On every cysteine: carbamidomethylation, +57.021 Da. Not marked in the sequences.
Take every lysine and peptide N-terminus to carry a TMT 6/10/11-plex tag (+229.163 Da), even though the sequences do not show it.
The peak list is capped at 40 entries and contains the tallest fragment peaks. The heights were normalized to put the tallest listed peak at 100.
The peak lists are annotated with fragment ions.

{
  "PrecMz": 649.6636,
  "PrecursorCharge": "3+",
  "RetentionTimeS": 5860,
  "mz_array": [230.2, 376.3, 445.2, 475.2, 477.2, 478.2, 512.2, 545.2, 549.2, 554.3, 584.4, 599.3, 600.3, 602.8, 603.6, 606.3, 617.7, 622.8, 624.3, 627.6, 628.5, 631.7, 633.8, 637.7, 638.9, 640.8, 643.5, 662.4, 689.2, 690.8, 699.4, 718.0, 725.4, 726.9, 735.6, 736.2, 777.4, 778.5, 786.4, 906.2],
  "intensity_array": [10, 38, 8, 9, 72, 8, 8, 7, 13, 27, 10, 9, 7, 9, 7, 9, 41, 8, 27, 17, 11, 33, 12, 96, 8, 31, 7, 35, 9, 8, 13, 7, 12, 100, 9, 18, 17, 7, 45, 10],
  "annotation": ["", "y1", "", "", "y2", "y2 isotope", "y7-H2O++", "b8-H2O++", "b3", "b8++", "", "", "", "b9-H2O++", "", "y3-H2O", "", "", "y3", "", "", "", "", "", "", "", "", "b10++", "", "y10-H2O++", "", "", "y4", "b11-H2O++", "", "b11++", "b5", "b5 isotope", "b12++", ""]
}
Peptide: GFDVEENSDTFTK
Conf.: 99%
Modifications: only the fixed ones; Formula: C80[13C]8H133N17[15N]2O30; Monoisotopic mass: 1945.9675 Da; Matched intensity: 55%; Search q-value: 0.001; Protein: Bardet-Biedl syndrome 2 protein (PAPYR_3227, A0ABQ8UN31); Taxon: Paratrimastix pyriformis; Order not shown by the fragments: G1-D3, V4-E5, E6-S8

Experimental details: The material is from Paratrimastix pyriformis. Recorded for this sample: material: cells; tmt channels: differential centrifugation subcellular fractions (LOPIT). The sample was digested using trypsin. The instrument was Orbitrap Fusion, and the fragmentation method was CID. MS2 resolution: low (0.5 m/z tolerance).